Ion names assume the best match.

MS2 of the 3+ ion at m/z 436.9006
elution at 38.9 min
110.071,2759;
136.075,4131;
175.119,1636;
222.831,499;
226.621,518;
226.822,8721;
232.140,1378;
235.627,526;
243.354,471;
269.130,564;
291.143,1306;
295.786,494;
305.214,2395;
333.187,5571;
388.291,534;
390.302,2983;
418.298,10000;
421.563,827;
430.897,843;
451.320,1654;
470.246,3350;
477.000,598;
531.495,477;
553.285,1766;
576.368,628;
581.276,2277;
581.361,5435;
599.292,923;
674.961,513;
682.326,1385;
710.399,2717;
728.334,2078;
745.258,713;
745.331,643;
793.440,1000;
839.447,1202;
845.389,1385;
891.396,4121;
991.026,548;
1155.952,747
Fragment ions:
175.12  y1 +R
232.14  y2 +G
333.19  y3 +T
470.25  y4 +H
235.63  y4++
599.29  y5 +T[Formyl]
728.33  y6 +E
891.40  y7 +Y
418.30  b1 +[TMTpro]-I
581.36  b2 +Y
710.40  b3 +E
839.45  b4 +T[Formyl]
226.62  y4-H2O++
581.28  y5-H2O
291.14  y5-H2O++
390.30  a1
430.90  parent-H2O+++
110.07  imm(H)
136.08  imm(Y)
305.21  whole tag
First choice: [TMTpro]-IYET[Formyl]HTGR [probable]
Modifications: a TMTpro tag on the N-terminus and formylation on T4 | Molecular formula: C51[13C]7H90N14[15N]2O18 | Mass error: +0.4 ppm | Explained intensity: 70% | Backbone bonds with an ion: 7 of 7 | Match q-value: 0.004 | Taxon: Bdellovibrio bacteriovorus | Precursor neutral mass: 1307.680 Da | Order taken from the database: none

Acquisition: The peptides result from digestion with trypsin. MS used: Orbitrap Fusion Lumos.